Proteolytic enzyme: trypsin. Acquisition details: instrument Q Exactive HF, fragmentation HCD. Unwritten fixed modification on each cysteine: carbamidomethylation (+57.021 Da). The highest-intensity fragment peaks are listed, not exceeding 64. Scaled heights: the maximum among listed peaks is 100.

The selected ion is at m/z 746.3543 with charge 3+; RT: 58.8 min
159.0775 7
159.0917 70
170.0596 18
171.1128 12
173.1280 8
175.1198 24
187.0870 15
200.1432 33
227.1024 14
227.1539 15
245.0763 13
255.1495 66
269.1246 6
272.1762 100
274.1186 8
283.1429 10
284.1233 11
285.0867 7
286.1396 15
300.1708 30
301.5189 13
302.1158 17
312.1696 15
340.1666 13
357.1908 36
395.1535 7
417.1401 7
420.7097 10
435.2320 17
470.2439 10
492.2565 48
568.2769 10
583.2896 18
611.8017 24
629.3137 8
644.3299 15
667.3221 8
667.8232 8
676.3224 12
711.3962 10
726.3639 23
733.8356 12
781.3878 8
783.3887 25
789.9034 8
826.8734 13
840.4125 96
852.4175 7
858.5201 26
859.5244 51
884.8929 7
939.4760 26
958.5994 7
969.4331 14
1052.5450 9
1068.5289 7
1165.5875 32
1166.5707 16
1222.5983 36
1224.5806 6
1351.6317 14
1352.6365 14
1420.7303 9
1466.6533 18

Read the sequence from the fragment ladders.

Precursor m/z = 746.3543, charge = 3+, neutral mass = 2236.041 Da.

y ladder from the C-terminus, baseline water + proton = 19.018:
y1 175.1198: +156.1020 = R
y3 435.2320: +260.1122 = a gap that fits L/I + M(+15.99), or P + Y (order open)
y4 492.2565: +57.0245 = G
y5 629.3137: +137.0572 = H
y6 726.3639: +97.0502 = P
y7 783.3887: +57.0248 = G
y8 840.4125: +57.0238 = G
y9 939.4760: +99.0635 = V
y10 1068.5289: +129.0529 = E
y11 1165.5875: +97.0586 = P
y12 1222.5983: +57.0108 = G
y13 1351.6317: +129.0334 = E
y14 1466.6533: +115.0216 = D
Step from the final y ion to the whole peptide (MH+): 770.40 = an unresolved gap

b ions in order from the N-terminus, measured from a proton (1.007):
b2 300.1708: +299.1635 = a gap that fits L/I + W (order open)
b3 357.1908: +57.0200 = G

Between the cleavages of b 357.1908 and y 1466.6533, by the precursor mass: 414.21 = an unresolved gap

Result: (299.1635 Da)G(414.21 Da)DEGPEVGGPHG(260.1122 Da)R, incomplete where a mass is shown.

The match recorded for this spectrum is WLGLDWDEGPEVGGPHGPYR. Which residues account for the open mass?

- WL: calculated 299.163, observed 299.1635
- LDW: calculated 414.190, observed 414.21
- PY: calculated 260.116, observed 260.1122
The peptide's calculated mass is 2236.034 Da.

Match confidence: 99%
Fragment ions: y1 +R = 175.1198, y3 +PY = 435.2320, y4 +G = 492.2565, y5 +H = 629.3137, y6 +P = 726.3639, y7 +G = 783.3887, y8 +G = 840.4125, y8^2 = 420.7097, y9 +V = 939.4760, y9^2 = 470.2439, y10 +E = 1068.5289, y11 +P = 1165.5875, y11^2 = 583.2896, y12 +G = 1222.5983, y12^2 = 611.8017, y13 +E = 1351.6317, y13^2 = 676.3224, y14 +D = 1466.6533, y14^2 = 733.8356, y15^2 +W = 826.8734, y18^2 +GLD = 969.4331, b2 +WL = 300.1708, b3 +G = 357.1908, y13-H2O^2 = 667.3221, a2 = 272.1762, int LG = 171.1128, int PE = 227.1024, int DE = 245.0763, int DW-CO = 274.1186, int EGP = 284.1233, int GLD = 286.1396, int DW = 302.1158, int DWD = 417.1401, imm W = 159.0917, y13-H2O^2 isotope = 667.8232, y13 isotope = 1352.6365